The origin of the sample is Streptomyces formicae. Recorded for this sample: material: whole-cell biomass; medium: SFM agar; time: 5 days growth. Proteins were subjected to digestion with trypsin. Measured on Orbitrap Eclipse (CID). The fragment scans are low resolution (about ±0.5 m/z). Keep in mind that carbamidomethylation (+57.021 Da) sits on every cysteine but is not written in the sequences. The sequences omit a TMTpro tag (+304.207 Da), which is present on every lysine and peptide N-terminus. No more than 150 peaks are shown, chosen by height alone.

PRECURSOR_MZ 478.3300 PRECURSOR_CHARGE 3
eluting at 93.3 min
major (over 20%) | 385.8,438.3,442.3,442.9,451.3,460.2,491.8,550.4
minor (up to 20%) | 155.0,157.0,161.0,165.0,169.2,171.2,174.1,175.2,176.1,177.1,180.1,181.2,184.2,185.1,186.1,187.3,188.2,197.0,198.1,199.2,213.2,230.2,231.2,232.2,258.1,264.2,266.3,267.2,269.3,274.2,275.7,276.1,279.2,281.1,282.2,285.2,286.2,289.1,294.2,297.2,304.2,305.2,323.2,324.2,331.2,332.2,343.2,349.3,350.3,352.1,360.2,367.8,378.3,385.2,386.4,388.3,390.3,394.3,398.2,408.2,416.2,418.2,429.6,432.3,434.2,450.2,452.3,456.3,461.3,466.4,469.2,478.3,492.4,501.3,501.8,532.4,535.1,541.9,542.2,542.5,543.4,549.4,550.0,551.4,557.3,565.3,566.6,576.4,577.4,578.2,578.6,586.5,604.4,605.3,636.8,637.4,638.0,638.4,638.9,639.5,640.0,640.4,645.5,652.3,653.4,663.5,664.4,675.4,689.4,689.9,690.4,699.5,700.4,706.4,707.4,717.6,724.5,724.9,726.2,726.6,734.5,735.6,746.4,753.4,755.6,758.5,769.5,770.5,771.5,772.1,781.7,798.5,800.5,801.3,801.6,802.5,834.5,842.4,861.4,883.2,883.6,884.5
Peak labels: 442.3 is b6^2, 451.3 is y1, 491.8 is b7^2, 385.8 is b5^2, 460.2 is y6^2, 550.4 is y2, 770.5 is b5, 452.3 is y1 13C, 350.3 is b4^2, 551.4 is y2 13C, 663.5 is y3, 883.6 is b6, 771.5 is b5 13C, 699.5 is b4, 367.8 is y4^2, 586.5 is b3, 884.5 is b6 13C, 664.4 is y3 13C, 700.4 is b4 13C
Top hit: PLALALVK
Est. probability: 0.90
Competing matches: PIALALVK (prob. 0.05)
Share of listed intensity explained: 60%